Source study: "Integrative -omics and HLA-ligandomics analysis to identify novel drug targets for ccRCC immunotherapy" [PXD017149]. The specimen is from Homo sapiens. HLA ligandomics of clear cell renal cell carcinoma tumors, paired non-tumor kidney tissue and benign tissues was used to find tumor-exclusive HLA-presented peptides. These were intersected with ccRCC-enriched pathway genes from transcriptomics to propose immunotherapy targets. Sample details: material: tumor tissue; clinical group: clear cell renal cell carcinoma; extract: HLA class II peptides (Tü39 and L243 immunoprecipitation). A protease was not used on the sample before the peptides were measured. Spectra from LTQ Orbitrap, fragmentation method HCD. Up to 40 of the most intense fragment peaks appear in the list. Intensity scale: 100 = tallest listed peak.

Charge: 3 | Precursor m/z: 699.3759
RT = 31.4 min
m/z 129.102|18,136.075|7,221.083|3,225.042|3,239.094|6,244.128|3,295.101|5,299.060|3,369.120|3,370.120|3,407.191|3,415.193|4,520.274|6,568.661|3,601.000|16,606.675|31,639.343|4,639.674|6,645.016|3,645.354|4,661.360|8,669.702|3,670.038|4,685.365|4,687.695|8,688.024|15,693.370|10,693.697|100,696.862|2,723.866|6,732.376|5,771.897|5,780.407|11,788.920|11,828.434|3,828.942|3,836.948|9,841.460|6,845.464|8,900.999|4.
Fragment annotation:
415.193: y4
696.862: y12^2+
732.376: y13^2+
788.920: y14^2+
845.464: y15^2+
606.675: y16^3+
645.016: y17^3+
407.191: b3
520.274: b4
841.460: b7
723.866: y13-NH3^2+
780.407: y14-NH3^2+
836.948: y15-NH3^2+
900.999: y16-NH3^2+
693.370: p-H2O^3+
693.697: p-NH3^3+
244.128: internal-DK
136.075: Y immonium
645.354: y17^3+ isotope
Best match: YDKILAHSRIRGRDQGPN - 0.90
Molecular formula: C89H146N32O27
Matched intensity: 65%
Bond coverage: 8 of 17
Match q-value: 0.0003
Protein: Periostin (POSTN, Q15063)
Protein positions: 25-42
Protein's organism: Homo sapiens
Precursor neutral mass: 2095.106 Da